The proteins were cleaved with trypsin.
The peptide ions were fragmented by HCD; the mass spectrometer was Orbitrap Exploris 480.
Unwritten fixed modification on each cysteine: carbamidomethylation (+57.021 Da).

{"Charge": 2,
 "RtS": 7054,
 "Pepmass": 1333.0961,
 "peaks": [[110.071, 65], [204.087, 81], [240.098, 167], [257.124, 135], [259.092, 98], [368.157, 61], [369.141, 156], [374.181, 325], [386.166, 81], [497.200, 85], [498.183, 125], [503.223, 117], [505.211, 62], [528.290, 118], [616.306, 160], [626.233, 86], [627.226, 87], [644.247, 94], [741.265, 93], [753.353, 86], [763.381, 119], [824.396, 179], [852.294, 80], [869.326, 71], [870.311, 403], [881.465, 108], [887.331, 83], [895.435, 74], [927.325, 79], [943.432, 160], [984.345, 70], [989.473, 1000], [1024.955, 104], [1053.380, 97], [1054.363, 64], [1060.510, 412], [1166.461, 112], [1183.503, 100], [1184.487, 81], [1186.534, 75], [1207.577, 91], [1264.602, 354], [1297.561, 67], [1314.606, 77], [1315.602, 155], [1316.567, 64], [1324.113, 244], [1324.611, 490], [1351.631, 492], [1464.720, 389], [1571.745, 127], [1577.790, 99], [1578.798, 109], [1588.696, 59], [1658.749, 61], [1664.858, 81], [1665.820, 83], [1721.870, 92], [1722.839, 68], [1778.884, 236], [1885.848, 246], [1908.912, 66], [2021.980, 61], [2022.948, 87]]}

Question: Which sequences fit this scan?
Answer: QQEEENEGGSILSGFAPEFLEHAF [90%]

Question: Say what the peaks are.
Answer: {"374.181": "y3 +HAF", "503.223": "y4 +E", "616.306": "y5 +L", "763.381": "y6 +F", "989.473": "y8 +PE", "1060.510": "y9 +A", "1207.577": "y10 +F", "1264.602": "y11 +G", "1351.631": "y12 +S", "1464.720": "y13 +L", "1577.790": "y14 +I", "1664.858": "y15 +S", "1721.870": "y16 +G", "1778.884": "y17 +G", "2021.980": "y19 +NE", "257.124": "b2 +QQ", "386.166": "b3 +E", "644.247": "b5 +EE", "887.331": "b7 +NE", "1314.606": "b12", "240.098": "b2-NH3", "368.157": "b3-H2O", "369.141": "b3-NH3", "497.200": "b4-H2O", "498.183": "b4-NH3", "626.233": "b5-H2O", "627.226": "b5-NH3", "741.265": "b6-NH3", "869.326": "b7-H2O", "870.311": "b7-NH3", "927.325": "b8-NH3", "984.345": "b9-NH3", "1183.503": "b11-H2O", "1184.487": "b11-NH3", "1297.561": "b12-NH3", "1588.696": "b15-NH3", "1658.749": "b16-H2O", "1324.113": "precursor-H2O++", "1324.611": "precursor-NH3++", "259.092": "internal EE", "753.353": "internal PEFLEH", "110.071": "imm(H)", "1578.798": "y14 isotope"}

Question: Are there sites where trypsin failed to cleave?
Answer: No site was missed.

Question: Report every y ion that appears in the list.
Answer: y3, y4, y5, y6, y8, y9, y10, y11, y12, y13, y14, y15, y16, y17 and y19.